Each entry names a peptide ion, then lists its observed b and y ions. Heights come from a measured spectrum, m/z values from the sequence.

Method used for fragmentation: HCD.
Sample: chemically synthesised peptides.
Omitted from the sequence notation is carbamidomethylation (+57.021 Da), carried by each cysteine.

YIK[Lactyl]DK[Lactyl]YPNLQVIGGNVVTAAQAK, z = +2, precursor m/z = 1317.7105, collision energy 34
```text
147.113 [6] <y1>
218.150 [16] <y2>
277.155 [9] <b2>
346.208 [17] <y3>
417.246 [33] <y4>
477.271 [54] <b3>
488.283 [30] <y5>
589.330 [62] <y6>
592.298 [39] <b4>
688.399 [30] <y7>
787.467 [16] <y8>
792.414 [26] <b5>
901.510 [10] <y9>
955.477 [16] <b6>
958.532 [17] <y10>
1015.553 [85] <y11>
1128.637 [62] <y12>
1227.706 [35] <y13>
1355.764 [21] <y14>
1468.848 [6] <y15>
1582.891 [5] <y16>
1679.944 [100] <y17>
1843.007 [10] <y18>
```

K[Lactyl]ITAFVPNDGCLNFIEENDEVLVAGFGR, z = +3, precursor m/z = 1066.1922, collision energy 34
```text
175.119 [11] <y1>
232.140 [21] <y2>
314.207 [22] <b2>
379.209 [10] <y3>
415.255 [22] <b3>
436.230 [57] <y4>
486.292 [16] <b4>
507.267 [100] <y5>
606.336 [45] <y6>
633.361 [26] <b5>
719.420 [58] <y7>
732.429 [42] <b6>
818.488 [27] <y8>
947.531 [31] <y9>
1062.558 [22] <y10>
1176.601 [34] <y11>
1305.643 [42] <y12>
1434.686 [74] <y13>
1547.770 [32] <y14>
1694.838 [11] <y15>
1808.881 [7] <y16>
```

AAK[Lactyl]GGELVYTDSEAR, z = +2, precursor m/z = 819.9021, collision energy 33
```text
143.081 [5] <b2>
175.119 [14] <y1>
246.156 [13] <y2>
343.198 [36] <b3>
375.199 [3] <y3>
400.219 [4] <b4>
457.241 [4] <b5>
462.231 [23] <y4>
577.258 [6] <y5>
586.283 [7] <b6>
678.305 [20] <y6>
699.367 [5] <b7>
748.865 [2] <y13²⁺>
798.436 [2] <b8>
841.369 [78] <y7>
940.437 [50] <y8>
1053.521 [41] <y9>
1182.564 [9] <y10>
1239.585 [24] <y11>
1296.607 [100] <y12>
1496.723 [5] <y13>
```

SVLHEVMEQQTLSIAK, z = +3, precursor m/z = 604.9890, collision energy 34
```text
147.113 [46] <y1>
187.108 [11] <b2>
218.150 [35] <y2>
331.234 [15] <y3>
333.184 [2] <b6²⁺>
418.266 [41] <y4>
437.251 [23] <b4>
463.226 [2] <b8²⁺>
527.255 [5] <b9²⁺>
531.350 [29] <y5>
566.293 [66] <b5>
632.398 [63] <y6>
665.362 [100] <b6>
760.456 [26] <y7>
796.402 [51] <b7>
798.409 [4] <b14²⁺>
888.515 [10] <y8>
925.445 [33] <b8>
1017.557 [5] <y9>
1053.503 [11] <b9>
```

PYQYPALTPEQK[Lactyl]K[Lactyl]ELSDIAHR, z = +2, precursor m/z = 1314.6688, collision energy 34
```text
175.119 [13] <y1>
261.123 [35] <b2>
312.178 [7] <y2>
383.215 [7] <y3>
389.182 [100] <b3>
496.299 [31] <y4>
552.245 [24] <b4>
611.326 [6] <y5>
649.298 [4] <b5>
698.358 [10] <y6>
720.335 [6] <b6>
811.442 [11] <y7>
833.419 [4] <b7>
847.939 [8] <y13²⁺>
898.463 [2] <y14²⁺>
934.467 [5] <b8>
940.485 [10] <y8>
1039.050 [9] <y17²⁺>
1120.582 [2] <y18²⁺>
1123.565 [2] <b18²⁺>
1140.601 [11] <y9>
1340.717 [8] <y10>
1468.775 [5] <y11>
1597.818 [2] <y12>
1694.871 [52] <y13>
1795.918 [14] <y14>
1909.003 [4] <y15>
1980.040 [3] <y16>
```

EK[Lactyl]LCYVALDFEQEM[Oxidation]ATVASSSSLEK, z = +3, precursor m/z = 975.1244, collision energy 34
```text
147.113 [24] <y1>
330.166 [100] <b2>
443.250 [58] <b3>
476.271 [27] <y4>
737.368 [82] <y7>
766.344 [21] <b5>
808.405 [38] <y8>
936.450 [30] <b7>
```